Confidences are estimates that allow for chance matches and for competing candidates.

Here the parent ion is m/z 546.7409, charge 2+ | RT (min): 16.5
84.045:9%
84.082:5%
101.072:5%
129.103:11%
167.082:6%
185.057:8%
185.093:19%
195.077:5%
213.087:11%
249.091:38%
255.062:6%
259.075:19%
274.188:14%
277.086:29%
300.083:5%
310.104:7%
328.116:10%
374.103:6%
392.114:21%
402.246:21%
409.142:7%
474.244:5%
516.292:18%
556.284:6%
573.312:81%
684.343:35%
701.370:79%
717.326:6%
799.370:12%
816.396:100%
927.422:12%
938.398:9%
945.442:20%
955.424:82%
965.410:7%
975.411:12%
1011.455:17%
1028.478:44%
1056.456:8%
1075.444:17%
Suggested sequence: M[Oxidation]EDQGNQRV
Assignment confidence: firm
PTMs: oxidation on M1; Molecular formula: C41H69N15O18S; Calculated mass: 1091.4666 Da; Explained intensity: 67%; Cleavages seen: 8 of 8; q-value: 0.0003; Protein match: Importin-5 (IPO5, O00410); Taxon: Homo sapiens; Neutral mass: 1091.467 Da
Peak labels: 84.045 (immonium E-H2O), 101.072 (immonium Q), 213.087 (b2-CH4SO), 249.091 (a2), 259.075 (b2-H2O), 274.188 (y2), 277.086 (b2), 328.116 (b3-CH4SO), 374.103 (b3-H2O), 392.114 (b3), 402.246 (y3), 516.292 (y4), 556.284 (y5-NH3), 573.312 (y5), 684.343 (y6-NH3), 701.370 (y6), 799.370 (y7-NH3), 816.396 (y7), 927.422 (y8-H2O), 945.442 (y8), 975.411 (b8)

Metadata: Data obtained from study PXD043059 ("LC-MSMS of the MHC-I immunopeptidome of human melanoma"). The sample derives from Homo sapiens. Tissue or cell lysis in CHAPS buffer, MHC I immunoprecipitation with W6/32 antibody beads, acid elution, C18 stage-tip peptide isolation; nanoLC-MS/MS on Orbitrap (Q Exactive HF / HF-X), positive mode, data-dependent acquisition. Sample conditions: extract: MHC class I immunoprecipitated peptides. No protease was added before measurement.